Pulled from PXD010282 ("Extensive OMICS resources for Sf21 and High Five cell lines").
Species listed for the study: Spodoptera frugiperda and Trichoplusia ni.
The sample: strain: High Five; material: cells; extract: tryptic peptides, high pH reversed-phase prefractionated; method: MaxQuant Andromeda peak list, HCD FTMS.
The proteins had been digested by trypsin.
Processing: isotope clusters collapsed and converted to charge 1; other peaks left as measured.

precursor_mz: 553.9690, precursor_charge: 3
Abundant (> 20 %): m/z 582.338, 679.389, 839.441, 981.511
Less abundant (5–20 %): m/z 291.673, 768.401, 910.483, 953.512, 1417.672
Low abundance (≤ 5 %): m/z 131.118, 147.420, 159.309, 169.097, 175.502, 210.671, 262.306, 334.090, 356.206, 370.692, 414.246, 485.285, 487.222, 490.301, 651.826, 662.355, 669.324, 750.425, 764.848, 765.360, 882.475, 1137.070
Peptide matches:
* AVSRDPAAAAAPPAAPAR | high
PTMs: none
Error: -0.0 ppm
Cleavages seen: 7 of 17
Protein match: Bumetanide-sensitive sodium-(Potassium)-chloride cotransporter (LOC113503510, A0A7E5WKW8)
Organism: Trichoplusia ni
Precursor neutral mass: 1658.885 Da
Assigned peaks:
* 169.097 = internal PA
* 291.673 = y6^2
* 414.246 = b4
* 485.285 = y5
* 582.338 = y6
* 662.355 = y7-NH3
* 679.389 = y7
* 750.425 = y8
* 768.401 = b8
* 839.441 = b9
* 882.475 = a10
* 910.483 = b10
* 953.512 = a11
* 981.511 = b11